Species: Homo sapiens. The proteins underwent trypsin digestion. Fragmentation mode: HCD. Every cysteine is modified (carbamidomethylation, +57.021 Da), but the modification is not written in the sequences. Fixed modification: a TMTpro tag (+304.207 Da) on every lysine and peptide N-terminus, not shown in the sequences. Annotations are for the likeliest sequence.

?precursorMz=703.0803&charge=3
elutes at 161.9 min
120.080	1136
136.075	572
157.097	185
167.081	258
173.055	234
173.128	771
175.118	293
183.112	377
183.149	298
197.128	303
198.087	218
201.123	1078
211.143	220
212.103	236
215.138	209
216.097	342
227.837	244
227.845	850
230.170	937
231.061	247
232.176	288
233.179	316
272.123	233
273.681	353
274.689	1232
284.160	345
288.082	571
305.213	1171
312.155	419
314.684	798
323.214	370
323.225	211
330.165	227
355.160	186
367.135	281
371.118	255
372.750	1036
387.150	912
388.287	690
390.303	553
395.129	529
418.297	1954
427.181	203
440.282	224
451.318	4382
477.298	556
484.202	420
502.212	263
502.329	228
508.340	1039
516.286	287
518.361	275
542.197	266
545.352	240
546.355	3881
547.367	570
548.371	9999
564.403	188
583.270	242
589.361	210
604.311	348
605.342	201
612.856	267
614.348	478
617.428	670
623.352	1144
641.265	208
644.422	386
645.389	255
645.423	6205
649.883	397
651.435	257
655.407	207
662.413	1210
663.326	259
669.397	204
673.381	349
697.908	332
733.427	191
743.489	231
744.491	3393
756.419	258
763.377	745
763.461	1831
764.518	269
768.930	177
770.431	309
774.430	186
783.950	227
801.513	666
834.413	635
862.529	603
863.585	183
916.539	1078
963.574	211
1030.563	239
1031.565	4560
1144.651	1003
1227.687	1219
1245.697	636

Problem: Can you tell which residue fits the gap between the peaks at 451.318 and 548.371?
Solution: Difference 97.053, in line with proline (P) (residue mass 97.053).

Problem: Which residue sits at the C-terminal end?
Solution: Residue: lysine (K).

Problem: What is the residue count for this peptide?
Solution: Its length is 14 residues.

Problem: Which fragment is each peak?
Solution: 451.32: y1 +K | 548.37: y2 +P | 274.69: y2^2+ | 662.41: y3 +N | 763.46: y4 +T | 862.53: y5 +V | 963.57: y6 +T | 418.30: b1 +I | 546.36: b2 +Q | 645.42: b3 +V | 744.49: b4 +V | 801.51: b5 +G | 916.54: b6 +D | 1031.57: b7 +D | 1144.65: b8 +L | 1245.70: b9 +T | 645.39: y3-NH3 | 1227.69: b9-H2O | 390.30: a1 | 518.36: a2 | 617.43: a3 | 157.10: int(VG) | 173.06: int(GD) | 173.13: int(TV-CO) | 183.11: int(TV-H2O) | 197.13: int(LT-H2O) | 198.09: int(TN-H2O) | 201.12: int(TV) | 212.10: int(NP) | 215.14: int(LT) | 216.10: int(TN) | 231.06: int(DD) | 272.12: int(VGD) | 288.08: int(GDD) | 312.16: int(DLT-H2O) | 330.17: int(DLT) | 387.15: int(VGDD) | 305.21: cleaved tag

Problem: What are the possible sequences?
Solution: IQVVGDDLTVTNPK (firm, 99%)